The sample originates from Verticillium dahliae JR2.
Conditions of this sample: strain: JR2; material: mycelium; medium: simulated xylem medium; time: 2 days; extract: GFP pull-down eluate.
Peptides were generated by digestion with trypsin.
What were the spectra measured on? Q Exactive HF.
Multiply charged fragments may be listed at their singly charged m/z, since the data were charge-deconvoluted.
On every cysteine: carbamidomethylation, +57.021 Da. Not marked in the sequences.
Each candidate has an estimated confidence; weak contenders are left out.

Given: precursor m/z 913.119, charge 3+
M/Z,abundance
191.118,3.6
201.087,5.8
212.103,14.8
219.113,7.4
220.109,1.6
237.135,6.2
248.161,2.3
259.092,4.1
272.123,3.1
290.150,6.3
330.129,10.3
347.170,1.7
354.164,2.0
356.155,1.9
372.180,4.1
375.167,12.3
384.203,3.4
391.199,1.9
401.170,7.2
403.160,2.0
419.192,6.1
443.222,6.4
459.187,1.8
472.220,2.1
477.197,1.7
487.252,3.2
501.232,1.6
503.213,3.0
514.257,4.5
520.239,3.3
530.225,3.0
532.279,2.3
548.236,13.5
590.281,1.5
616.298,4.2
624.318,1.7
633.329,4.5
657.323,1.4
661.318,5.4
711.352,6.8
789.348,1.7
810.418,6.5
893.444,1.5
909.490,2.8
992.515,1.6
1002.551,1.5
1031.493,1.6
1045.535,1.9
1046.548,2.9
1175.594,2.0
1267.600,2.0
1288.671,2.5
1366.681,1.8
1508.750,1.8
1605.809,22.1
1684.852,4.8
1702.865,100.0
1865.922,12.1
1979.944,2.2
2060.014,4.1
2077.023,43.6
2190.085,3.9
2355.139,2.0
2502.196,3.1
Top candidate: FAAEEIPNYPPGYLEHVVSTSSTTK
Match confidence: 0.99
PTMs: none
Matched intensity: 82%
Species: Verticillium dahliae
Residues whose order the peaks leave open: F1-A2, G12-Y13, T20-T23, T24-K25
Ion assignments:
248.161  y2
624.318  y6
711.352  y7
810.418  y8
909.490  y9
1046.548  y10
1175.594  y11
1288.671  y12
1508.750  y14
1605.809  y15
1702.865  y16
1865.922  y17
1979.944  y18
2077.023  y19
2190.085  y20
219.113  b2
290.150  b3
419.192  b4
548.236  b5
661.318  b6
347.170  y7-H2O 2+
1684.852  y16-H2O
2060.014  y19-NH3
2502.196  y23-NH3
530.225  b5-H2O
191.118  a2
391.199  a4
520.239  a5
201.087  internal AE
212.103  internal PN
237.135  internal HV
259.092  internal EE
272.123  internal AAE
330.129  internal AEE
375.167  internal PNY
472.220  internal PNYP
657.323  internal PPGYLE